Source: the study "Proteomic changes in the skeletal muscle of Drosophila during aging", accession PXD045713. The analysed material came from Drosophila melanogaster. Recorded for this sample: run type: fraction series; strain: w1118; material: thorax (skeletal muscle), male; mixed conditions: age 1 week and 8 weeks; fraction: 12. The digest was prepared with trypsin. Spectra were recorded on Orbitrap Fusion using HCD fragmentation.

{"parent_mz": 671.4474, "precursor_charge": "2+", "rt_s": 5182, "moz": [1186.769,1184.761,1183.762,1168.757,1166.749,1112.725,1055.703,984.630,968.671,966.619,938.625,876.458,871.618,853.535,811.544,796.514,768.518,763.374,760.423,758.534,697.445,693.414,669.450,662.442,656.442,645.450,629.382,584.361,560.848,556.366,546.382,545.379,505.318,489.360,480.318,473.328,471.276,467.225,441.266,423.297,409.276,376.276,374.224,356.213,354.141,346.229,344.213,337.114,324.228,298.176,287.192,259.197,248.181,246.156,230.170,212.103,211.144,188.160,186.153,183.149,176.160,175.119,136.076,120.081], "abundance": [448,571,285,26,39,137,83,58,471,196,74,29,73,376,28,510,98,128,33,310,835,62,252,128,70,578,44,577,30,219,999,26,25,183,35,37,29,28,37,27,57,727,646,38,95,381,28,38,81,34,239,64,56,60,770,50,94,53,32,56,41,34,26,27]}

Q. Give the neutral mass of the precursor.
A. The calculation (m/z − 1.00728) × 2 returns 1340.880 Da.

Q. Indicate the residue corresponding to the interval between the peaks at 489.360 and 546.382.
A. For a gap of 57.022, the match is glycine (G), with residue mass 57.021.

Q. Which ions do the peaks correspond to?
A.
183.149 → int. PL-CO
211.144 → int. PL
230.170 → intact tag
259.197 → a1
287.192 → b1
298.176 → int. SPL
324.228 → int. PLL
346.229 → a2
356.213 → b2-H2O
374.224 → b2
376.276 → y1
423.297 → int. PLLV
471.276 → b3
480.318 → int. PLLVG
489.360 → y2
546.382 → y3
556.366 → a4
584.361 → b4
645.450 → y4
662.442 → precursor-H2O++
669.450 → a5
697.445 → b5
758.534 → y5
768.518 → a6
796.514 → b6
853.535 → b7
871.618 → y6
938.625 → a8
966.619 → b8
968.671 → y7
1055.703 → y8

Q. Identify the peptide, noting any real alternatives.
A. [TMT6plex]-GSPLLVGIK[TMT6plex]
Estimated confidence: very high

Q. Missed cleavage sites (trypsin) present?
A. It has none.